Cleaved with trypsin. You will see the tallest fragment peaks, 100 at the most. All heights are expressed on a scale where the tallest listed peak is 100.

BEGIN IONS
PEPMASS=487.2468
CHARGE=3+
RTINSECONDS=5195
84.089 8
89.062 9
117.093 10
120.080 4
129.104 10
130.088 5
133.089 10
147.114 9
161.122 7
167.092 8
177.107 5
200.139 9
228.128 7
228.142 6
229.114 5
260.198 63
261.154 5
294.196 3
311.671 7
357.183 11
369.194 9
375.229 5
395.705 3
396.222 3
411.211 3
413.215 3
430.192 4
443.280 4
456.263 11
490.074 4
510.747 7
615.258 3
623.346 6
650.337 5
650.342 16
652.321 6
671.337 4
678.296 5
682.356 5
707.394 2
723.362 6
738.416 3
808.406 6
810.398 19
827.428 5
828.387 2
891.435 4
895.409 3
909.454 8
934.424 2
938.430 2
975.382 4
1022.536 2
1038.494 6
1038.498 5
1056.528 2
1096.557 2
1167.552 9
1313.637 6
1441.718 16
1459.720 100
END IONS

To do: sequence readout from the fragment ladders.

The precursor, m/z 487.2468 with charge state 3+, has neutral mass 1458.719 Da.

The y-ion series, read from the C-terminus, with a start of 19.018 (water plus a proton):
y1 147.114: +128.096 = K
y(n) 652.321: +505.207 = residues left unassigned
y(n) 723.362: +71.041 = A
y(n) 810.398: +87.036 = S
From the final y ion to the whole peptide (MH+): 649.33 = residues left unassigned

For the b series, read from the N-terminus and start from a proton (1.007):
b2 228.142: +227.135 = tentatively A + R, or L/I + N, or Q + V, order unknown
b3 357.183: +129.041 = E
b4 456.263: +99.080 = V
b5 650.337: +194.074 = H(+57.02)
b7 808.406: +158.069 = tentatively A + S, or G + T, order unknown
b8 909.454: +101.048 = T
b9 1038.498: +129.044 = E
b11 1313.637: +275.139 = tentatively F + Q, or K + M(+15.99), order unknown
Last b ion to whole peptide (MH+, less water): 128.08 = K

These singly charged ions give only part of the sequence: {227.135}EVH[Carbamidomethyl]SATE{275.139}K.

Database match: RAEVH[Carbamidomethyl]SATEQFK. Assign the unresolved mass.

RA accounts for the 227.135 gap (calc. 227.138).
QF accounts for the 275.139 gap (calc. 275.127).
The whole peptide comes to 1458.722 Da, against 1458.719 measured.

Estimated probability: 0.90
Explained peaks: 120.080 -> immonium F, 130.088 -> y1-NH3, 147.114 -> y1, 228.142 -> b2, 357.183 -> b3, 369.194 -> b6 2+, 395.705 -> b7-H2O 2+, 430.192 -> internal-ATEQ, 456.263 -> b4, 510.747 -> b9-H2O 2+, 650.337 -> b5, 652.321 -> y5, 723.362 -> y6, 808.406 -> b7, 810.398 -> y7, 891.435 -> b8-H2O, 909.454 -> b8, 1038.498 -> b9, 1313.637 -> b11